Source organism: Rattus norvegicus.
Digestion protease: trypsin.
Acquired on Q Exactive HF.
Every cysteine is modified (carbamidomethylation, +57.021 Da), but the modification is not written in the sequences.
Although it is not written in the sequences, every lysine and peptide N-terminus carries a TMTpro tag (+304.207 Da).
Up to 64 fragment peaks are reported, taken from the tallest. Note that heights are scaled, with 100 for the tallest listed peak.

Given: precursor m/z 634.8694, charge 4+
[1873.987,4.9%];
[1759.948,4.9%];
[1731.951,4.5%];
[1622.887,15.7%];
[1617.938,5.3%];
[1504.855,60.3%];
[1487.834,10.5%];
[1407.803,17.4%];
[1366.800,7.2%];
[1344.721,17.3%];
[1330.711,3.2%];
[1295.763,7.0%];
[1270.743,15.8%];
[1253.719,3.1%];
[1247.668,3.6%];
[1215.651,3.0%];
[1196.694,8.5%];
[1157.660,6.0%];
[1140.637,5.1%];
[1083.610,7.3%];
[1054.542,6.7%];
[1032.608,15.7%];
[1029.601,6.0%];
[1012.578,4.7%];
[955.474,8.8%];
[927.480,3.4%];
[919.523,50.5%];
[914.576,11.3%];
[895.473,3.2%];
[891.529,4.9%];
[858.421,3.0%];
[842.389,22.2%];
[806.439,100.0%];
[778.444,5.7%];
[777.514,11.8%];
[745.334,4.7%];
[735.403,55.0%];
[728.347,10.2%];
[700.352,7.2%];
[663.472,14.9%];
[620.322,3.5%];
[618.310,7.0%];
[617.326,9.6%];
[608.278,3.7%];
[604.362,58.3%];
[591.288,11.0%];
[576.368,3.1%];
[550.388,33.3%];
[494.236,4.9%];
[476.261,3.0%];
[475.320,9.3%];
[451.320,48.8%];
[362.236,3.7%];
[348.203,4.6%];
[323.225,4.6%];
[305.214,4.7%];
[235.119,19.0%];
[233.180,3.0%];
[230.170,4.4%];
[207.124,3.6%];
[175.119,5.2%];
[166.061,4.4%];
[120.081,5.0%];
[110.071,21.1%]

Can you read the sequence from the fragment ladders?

The precursor at m/z 634.8694, charge 4+, has a neutral mass of 2535.448 Da.

From the C-terminus, the y series, with water plus one proton (19.018) as its origin:
y1 451.320: +432.302 = K(+304.21)
y2 550.388: +99.068 = V
y3 663.472: +113.084 = L/I
y4 777.514: +114.042 = N
y5 914.576: +137.062 = H
y6 1029.601: +115.025 = D
y7 1157.660: +128.059 = Q
y8 1270.743: +113.083 = L/I
y9 1407.803: +137.060 = H
y10 1504.855: +97.052 = P
y11 1617.938: +113.083 = L/I
What is left from the last y ion to MH+: 918.52 = a stretch of undetermined residues

Beginning at a proton (1.007), read the b ions from the N-terminus:
b1 362.236: +361.229 = G with the terminal +304.21
b2 475.320: +113.084 = L/I
b3 604.362: +129.042 = E
b4 735.403: +131.041 = M
b5 806.439: +71.036 = A
b6 919.523: +113.084 = L/I
b7 1032.608: +113.085 = L/I
b 1622.887: +590.279 = a stretch of undetermined residues
b 1759.948: +137.061 = H
b 1873.987: +114.039 = N
Remaining mass between the last b ion and MH+ - H2O: 644.46 = a stretch of undetermined residues

The match is the peptide GLEMALLPHLQDHNLVK. Its calculated mass is 2535.449 Da. The mass differences alone cannot distinguish L from I.

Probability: 99%
Explained peaks: 110.071 [imm H], 207.124 [PH-28 internal], 235.119 [PH internal], 305.214 [intact tag], 348.203 [LPH internal], 362.236 [b1], 451.320 [y1], 475.320 [b2], 476.261 [PHLQ internal], 494.236 [HLQD internal], 550.388 [y2], 576.368 [a3], 591.288 [PHLQD internal], 604.362 [b3], 663.472 [y3], 728.347 [PHLQDH internal], 735.403 [b4], 777.514 [y4], 778.444 [a5], 806.439 [b5], 891.529 [a6], 914.576 [y5], 919.523 [b6], 1012.578 [y6-17], 1029.601 [y6], 1032.608 [b7], 1140.637 [y7-17], 1157.660 [y7], 1253.719 [y8-17], 1270.743 [y8], 1407.803 [y9], 1487.834 [y10-17], 1504.855 [y10], 1617.938 [y11], 1622.887 [b12], 1731.951 [a13], 1759.948 [b13], 1873.987 [b14]